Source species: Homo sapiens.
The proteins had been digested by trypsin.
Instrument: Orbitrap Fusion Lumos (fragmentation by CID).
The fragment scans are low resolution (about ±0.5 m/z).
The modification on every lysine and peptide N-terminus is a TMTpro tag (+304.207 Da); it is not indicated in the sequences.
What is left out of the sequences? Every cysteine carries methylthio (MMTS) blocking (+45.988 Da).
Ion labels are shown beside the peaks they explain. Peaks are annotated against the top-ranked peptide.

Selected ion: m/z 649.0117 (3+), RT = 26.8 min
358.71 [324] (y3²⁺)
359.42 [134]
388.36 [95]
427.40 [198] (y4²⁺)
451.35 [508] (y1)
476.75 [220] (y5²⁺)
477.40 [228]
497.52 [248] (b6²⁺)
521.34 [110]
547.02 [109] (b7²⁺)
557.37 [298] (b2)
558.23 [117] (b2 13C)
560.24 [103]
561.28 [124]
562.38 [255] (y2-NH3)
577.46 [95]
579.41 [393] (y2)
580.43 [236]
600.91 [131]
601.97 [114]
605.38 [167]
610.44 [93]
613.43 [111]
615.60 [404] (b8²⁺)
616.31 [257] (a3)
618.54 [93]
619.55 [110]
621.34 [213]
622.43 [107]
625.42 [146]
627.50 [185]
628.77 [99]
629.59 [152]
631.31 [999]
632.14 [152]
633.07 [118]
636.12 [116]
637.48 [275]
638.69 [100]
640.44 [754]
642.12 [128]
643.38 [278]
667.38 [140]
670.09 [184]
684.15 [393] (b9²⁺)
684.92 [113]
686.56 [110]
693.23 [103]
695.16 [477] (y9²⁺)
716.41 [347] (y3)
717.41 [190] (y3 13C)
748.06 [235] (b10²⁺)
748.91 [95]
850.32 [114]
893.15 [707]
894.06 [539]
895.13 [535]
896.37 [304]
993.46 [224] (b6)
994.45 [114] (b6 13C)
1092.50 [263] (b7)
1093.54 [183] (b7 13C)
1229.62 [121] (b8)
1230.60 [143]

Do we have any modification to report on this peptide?
Negative.

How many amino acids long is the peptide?
11 residues in total.

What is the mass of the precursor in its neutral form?
1944.013 Da, found by subtracting 1.00728 from the m/z and multiplying the difference by 3.

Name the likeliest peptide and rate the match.
HDSGYEVHHQK (confidence 0.99)

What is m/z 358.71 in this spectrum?
Identity of m/z 358.71: y3²⁺ - the last 3 residues (HQK), charge 2+.